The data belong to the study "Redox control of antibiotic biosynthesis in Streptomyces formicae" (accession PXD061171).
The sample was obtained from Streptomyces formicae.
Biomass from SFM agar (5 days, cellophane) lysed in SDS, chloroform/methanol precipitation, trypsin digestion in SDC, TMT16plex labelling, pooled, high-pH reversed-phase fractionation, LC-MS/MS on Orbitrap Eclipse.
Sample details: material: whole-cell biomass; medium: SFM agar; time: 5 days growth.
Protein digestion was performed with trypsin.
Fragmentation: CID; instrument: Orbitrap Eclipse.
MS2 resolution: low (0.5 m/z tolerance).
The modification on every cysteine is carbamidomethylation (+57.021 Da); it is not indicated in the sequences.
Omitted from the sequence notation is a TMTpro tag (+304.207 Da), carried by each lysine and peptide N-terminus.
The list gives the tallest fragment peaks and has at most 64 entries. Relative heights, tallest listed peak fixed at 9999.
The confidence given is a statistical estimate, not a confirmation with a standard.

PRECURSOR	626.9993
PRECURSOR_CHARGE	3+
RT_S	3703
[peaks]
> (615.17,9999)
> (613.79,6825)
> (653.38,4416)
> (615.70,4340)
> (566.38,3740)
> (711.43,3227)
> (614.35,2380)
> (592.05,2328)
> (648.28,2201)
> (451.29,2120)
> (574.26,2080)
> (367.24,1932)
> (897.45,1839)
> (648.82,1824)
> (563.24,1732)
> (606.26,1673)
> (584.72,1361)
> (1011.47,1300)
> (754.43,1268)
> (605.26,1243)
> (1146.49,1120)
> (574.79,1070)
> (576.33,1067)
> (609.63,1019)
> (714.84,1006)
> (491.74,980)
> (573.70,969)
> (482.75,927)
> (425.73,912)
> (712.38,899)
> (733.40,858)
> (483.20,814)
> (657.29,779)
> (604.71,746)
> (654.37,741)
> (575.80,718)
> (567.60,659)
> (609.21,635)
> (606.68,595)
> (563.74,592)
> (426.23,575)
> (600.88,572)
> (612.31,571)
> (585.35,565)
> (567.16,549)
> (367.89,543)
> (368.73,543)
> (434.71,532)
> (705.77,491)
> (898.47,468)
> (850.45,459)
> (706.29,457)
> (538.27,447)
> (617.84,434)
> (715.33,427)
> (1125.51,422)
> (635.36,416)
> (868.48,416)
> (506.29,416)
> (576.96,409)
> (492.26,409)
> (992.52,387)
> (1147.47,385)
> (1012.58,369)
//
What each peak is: {"451.29": "y1 +K", "566.38": "y2 +D", "653.38": "y3 +S", "754.43": "y4 +T", "868.48": "y5 +N", "434.71": "y5++", "491.74": "y6++ +N", "584.72": "y7++ +W", "612.31": "b3 +GSY", "711.43": "b4 +V", "897.45": "b5 +W", "1011.47": "b6 +N", "506.29": "b6++", "1125.51": "b7 +N", "563.24": "b7++", "613.79": "b8++ +T", "657.29": "b9++ +S", "714.84": "b10++ +D", "635.36": "y3-H2O", "850.45": "y5-H2O", "425.73": "y5-H2O++", "482.75": "y6-H2O++", "648.28": "b9-H2O++", "654.37": "y3 isotope", "712.38": "b4 isotope", "898.47": "b5 isotope", "1012.58": "b6 isotope"}
Assignment: GSYVWNNTSDK - 99%
Formula: C71[13C]14H129N17[15N]4O26 | Calculated monoisotopic mass: 1877.9769 Da | Error: -0.4 ppm | Matched intensity: 47% | Measured neutral mass: 1877.976 Da | Residues the ladder does not order: G1-Y3